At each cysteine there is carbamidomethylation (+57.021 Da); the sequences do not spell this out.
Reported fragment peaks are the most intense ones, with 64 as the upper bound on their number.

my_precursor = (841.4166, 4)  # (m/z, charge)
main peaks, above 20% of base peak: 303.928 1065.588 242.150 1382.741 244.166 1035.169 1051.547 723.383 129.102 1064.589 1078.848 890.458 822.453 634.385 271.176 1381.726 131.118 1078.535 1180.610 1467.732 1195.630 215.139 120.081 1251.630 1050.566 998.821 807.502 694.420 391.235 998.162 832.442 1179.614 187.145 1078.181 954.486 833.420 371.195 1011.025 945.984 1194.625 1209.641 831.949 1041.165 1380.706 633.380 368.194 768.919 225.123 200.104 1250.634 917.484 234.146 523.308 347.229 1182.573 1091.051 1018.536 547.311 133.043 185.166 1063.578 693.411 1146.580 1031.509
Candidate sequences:
  IQEPAHLDFMCLQNEVYKQTEQLAELSK: very likely, 90%
Modifications: only the fixed ones; Monoisotopic mass: 3361.6323 Da; Cleavages seen: 13 of 27; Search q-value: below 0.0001; Protein's organism: Mus musculus; Precursor neutral mass: 3361.637 Da
Peak annotations: y2 = 234.146, y3 = 347.229, y5 = 547.311, y8 = 917.484, y9 = 1018.536, y10 = 1146.580, y13 2+ = 768.919, y15 2+ = 890.458, y16 2+ = 954.486, y17 2+ = 1011.025, y18 2+ = 1091.051, y25 3+ = 998.162, y26 3+ = 1041.165, b2 = 242.150, b3 = 371.195, b10 = 1182.573, y1-H2O = 129.102, y16-NH3 2+ = 945.984, b2-NH3 = 225.123, F immonium = 120.081, C(cam) immonium = 133.043
Probably co-isolated: ITSEAEDLVANFFPK (2+), giving b2 = 215.139, y2 = 244.166, y3 = 391.235, y6 = 723.383, y7 = 822.453, y9 = 1050.566, y11 = 1250.634

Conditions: The sample material stems from Mus musculus. Sample details: genotype: wild type; health: healthy. Peptides were produced with trypsin as the protease. Acquired on Q Exactive HF-X with HCD.